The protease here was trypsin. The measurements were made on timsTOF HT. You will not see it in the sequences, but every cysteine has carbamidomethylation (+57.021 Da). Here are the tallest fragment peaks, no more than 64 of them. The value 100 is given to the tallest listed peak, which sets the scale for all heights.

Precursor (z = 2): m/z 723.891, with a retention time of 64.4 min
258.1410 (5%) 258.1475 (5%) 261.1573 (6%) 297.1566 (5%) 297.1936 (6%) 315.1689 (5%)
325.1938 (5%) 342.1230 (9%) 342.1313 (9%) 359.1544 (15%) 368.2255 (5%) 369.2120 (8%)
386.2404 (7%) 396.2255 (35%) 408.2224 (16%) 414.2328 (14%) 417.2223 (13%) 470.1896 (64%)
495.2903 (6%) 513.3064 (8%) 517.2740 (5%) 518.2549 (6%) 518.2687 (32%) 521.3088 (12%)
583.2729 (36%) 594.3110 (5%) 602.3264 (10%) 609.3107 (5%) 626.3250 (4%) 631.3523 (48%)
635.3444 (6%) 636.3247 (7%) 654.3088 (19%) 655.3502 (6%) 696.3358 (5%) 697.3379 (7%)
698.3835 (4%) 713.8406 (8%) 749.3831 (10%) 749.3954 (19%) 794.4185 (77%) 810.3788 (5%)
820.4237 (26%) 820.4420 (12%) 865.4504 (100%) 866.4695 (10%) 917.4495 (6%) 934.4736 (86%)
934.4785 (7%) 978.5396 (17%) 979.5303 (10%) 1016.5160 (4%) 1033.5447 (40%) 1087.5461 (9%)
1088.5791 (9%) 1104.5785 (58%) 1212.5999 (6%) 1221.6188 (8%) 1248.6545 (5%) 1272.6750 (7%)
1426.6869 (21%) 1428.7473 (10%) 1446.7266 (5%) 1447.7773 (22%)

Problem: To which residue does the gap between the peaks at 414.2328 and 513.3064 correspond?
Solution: They sit 99.0736 apart, and that matches valine (V) (residue mass 99.0684).

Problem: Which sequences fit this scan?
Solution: {"GVSVAVNANNLFNK": "near certain, 99%"}

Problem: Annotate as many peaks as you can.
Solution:
- y2, 261.16
- a5, 386.24
- b5-H2O, 396.23
- y3, 408.22
- b5, 414.23
- b6-H2O, 495.29
- b6, 513.31
- y9++, 517.27
- y4, 521.31
- y11++, 602.33
- y5, 635.34
- b8, 698.38
- y6, 749.40
- b9-H2O, 794.42
- y7, 820.42
- y8-NH3, 917.45
- y8, 934.47
- y9-NH3, 1016.52
- y9, 1033.54
- y10-NH3, 1087.55
- y10, 1104.58
- y12-H2O, 1272.68